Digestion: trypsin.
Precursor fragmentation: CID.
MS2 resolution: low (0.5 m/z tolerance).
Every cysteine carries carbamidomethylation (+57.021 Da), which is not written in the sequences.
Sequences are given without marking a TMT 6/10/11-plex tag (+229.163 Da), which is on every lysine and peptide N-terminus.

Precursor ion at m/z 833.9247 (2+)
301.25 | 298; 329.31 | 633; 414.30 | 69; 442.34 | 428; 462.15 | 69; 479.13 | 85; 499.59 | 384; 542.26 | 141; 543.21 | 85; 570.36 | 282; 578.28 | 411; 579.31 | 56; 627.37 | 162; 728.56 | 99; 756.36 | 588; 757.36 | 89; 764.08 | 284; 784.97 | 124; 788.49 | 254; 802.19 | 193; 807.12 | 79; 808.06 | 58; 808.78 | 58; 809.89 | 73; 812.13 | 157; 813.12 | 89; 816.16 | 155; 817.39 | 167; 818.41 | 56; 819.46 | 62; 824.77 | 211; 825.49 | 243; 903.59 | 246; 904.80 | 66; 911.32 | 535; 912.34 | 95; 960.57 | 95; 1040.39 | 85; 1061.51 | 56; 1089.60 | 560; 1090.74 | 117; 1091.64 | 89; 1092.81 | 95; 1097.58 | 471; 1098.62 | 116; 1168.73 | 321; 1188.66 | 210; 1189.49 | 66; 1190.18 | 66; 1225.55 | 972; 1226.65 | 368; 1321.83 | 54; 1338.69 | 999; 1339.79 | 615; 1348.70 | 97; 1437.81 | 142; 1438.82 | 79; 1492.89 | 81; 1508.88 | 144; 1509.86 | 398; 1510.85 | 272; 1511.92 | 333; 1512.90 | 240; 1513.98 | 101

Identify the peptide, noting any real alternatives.
* VIGAGEFGEVCSGR (99%)

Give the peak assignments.
479.13: y4+; 578.28: y5+; 911.32: y8+; 1040.39: y9+; 1097.58: y10+; 1168.73: y11+; 1225.55: y12+; 1338.69: y13+; 329.31: b1+; 442.34: b2+; 499.59: b3+; 570.36: b4+; 627.37: b5+; 756.36: b6+; 903.59: b7+; 960.57: b8+; 1089.60: b9+; 1188.66: b10+; 1348.70: b11+; 1492.89: b13+; 462.15: y4-NH3+; 301.25: a1+; 414.30: a2+; 542.26: a4+; 728.56: a6+; 1061.51: a9+; 824.77: precursor-H2O++; 579.31: y5+ 13C; 757.36: b6+ 13C; 912.34: y8+ 13C; 1090.74: b9+ 13C; 1098.62: y10+ 13C; 1189.49: b10+ 13C; 1226.65: y12+ 13C; 1339.79: y13+ 13C

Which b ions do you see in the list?
b1, b2, b3, b4, b5, b6, b7, b8, b9, b10, b11 and b13.

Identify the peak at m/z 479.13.
m/z 479.13 represents y4+, namely the last 4 residues (CSGR), charge 1+.

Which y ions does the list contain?
y4, y5, y8, y9, y10, y11, y12 and y13.